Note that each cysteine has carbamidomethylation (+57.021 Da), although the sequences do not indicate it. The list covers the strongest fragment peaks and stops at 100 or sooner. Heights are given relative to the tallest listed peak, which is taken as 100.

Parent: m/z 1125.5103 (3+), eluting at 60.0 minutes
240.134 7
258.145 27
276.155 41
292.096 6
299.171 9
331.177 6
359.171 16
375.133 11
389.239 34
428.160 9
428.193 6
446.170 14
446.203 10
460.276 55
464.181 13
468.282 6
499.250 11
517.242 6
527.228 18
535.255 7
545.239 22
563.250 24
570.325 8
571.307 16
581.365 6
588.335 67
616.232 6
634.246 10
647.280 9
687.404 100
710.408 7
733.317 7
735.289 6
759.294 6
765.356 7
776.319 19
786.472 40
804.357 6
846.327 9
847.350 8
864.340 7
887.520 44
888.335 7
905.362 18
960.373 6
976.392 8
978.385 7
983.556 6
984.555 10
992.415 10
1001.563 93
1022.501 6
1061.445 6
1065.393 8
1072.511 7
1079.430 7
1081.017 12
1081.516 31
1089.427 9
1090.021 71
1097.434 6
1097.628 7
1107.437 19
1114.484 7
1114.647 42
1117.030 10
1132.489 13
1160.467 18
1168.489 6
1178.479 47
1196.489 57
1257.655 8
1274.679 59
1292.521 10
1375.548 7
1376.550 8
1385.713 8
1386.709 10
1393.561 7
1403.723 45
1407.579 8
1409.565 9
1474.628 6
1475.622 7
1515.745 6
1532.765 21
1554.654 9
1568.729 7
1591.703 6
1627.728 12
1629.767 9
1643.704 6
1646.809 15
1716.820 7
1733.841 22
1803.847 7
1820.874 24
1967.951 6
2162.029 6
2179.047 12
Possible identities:
- GM[+15.9949]STAVGDEGGFAPNFSSNEECLNTVVQAIEK - near certain
Elemental formula: C141H220N38O54S2
Calculated mass: 3373.5079 Da
Mass error: +0.4 ppm
Matched intensity: 78%
Cleavages seen: 22 of 31
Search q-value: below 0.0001
Protein match: Enolase (eno, Q0KCE2)
Order not shown by the fragments: G1-S3, T4-A5, G7-E9, F12-A13, P14-N15, E31-K32
Fragment ions: 258.145 y(2)-H2O, 276.155 y(2), 292.096 b(3), 299.171 int VQA, 359.171 int PNF, 375.133 b(4)-H2O, 389.239 y(3), 446.170 b(5)-H2O, 446.203 int PNFS, 460.276 y(4), 464.181 b(5), 499.250 b(6)-CH4SO, 535.255 a(6), 545.239 b(6)-H2O, 563.250 b(6), 570.325 y(5)-H2O, 571.307 y(5)-NH3, 588.335 y(5), 647.280 int PNFSSN, 687.404 y(6), 786.472 y(7), 846.327 b(9)-H2O, 864.340 b(9), 887.520 y(8), 960.373 b(11)-H2O, 978.385 b(11), 983.556 y(9)-H2O, 1001.563 y(9), 1081.017 y(19)-H2O++, 1081.516 y(19)-NH3++, 1090.021 y(19)++, 1097.628 y(10)-NH3, 1107.437 b(12)-H2O, 1114.647 y(10), 1117.030 y(20)-NH3++, 1132.489 b(13)-CH4SO, 1168.489 a(13), 1178.479 b(13)-H2O, 1196.489 b(13), 1257.655 y(11)-NH3, 1274.679 y(11), 1385.713 y(12)-H2O, 1386.709 y(12)-H2O M+1, 1403.723 y(12), 1407.579 b(15), 1515.745 y(13)-NH3, 1532.765 y(13), 1554.654 b(16), 1629.767 y(14)-NH3, 1646.809 y(14), 1716.820 y(15)-NH3, 1733.841 y(15), 1803.847 y(16)-NH3, 1820.874 y(16), 1967.951 y(17), 2179.047 y(19)

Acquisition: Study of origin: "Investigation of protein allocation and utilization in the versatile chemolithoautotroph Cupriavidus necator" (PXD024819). Species: Cupriavidus necator H16. Sample conditions: strain: H16 (DSM 428); genome: GCA_000009285.2; material: whole cells; setting: chemostat steady state; medium: minimal medium, ammonium limitation (fructose carbon source); dilution rate: 0.20 per hour. The proteins had been digested by trypsin. The fragmentation method was HCD, and the measurements were made on Q Exactive HF.